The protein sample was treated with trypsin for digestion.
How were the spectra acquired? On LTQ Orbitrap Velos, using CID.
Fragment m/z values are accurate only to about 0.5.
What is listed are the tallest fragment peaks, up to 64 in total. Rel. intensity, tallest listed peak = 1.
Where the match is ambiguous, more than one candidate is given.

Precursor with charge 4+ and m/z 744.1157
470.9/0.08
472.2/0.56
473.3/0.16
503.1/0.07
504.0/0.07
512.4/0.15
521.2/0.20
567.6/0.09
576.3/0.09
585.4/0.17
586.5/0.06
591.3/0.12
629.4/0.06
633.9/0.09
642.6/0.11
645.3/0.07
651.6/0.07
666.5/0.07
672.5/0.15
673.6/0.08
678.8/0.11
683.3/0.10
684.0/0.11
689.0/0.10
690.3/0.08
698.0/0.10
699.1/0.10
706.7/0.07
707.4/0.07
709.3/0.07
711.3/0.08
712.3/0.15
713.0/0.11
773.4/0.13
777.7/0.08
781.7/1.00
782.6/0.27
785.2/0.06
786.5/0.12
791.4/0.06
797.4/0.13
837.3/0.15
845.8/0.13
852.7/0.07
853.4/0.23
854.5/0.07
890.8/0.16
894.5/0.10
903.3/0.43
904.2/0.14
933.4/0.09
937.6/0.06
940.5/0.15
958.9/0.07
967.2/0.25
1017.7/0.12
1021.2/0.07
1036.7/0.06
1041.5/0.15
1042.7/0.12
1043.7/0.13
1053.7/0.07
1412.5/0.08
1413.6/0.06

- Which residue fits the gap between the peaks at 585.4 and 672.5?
  The distance between the peaks is 87.1, which fits the residue mass of serine (S), 87.0.

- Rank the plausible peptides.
  1) [+304.2054]-GNDM[+15.9949]DSTQDQPVK[+304.2054]M[+15.9949]NSLPAER: confident

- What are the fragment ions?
  472.2,y4
585.4,y5 +L
672.5,y6 +S
786.5,y7 +N
933.4,y8 +M[+15.9949]
781.7,y11^2 +PVK[+304.2054]
845.8,y12^2 +Q
903.3,y13^2 +D
967.2,y14^2 +Q
1017.7,y15^2 +T
678.8,y15^3
591.3,b3 +[+304.2054]-GND
853.4,b5 +M[+15.9949]D
940.5,b6 +S
1041.5,b7 +T
1412.5,b10 +QDQ
1021.2,b13^2 +PVK[+304.2054]
698.0,b10-H2O^2
473.3,y4 M+1
586.5,y5 M+1
673.6,y6 M+1
854.5,b5 M+1
1042.7,b7 M+1
1413.6,b10 M+1

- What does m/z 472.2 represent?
  The identity of the m/z 472.2 peak is y4: the last 4 residues (PAER), charge 1+.

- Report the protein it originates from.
  Glycylpeptide N-tetradecanoyltransferase 1 (Nmt1, Q8K1Q0, Rattus norvegicus), residues 68 to 88.

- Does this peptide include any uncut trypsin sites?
  The enzyme failed to cut after K13, giving a count of 1.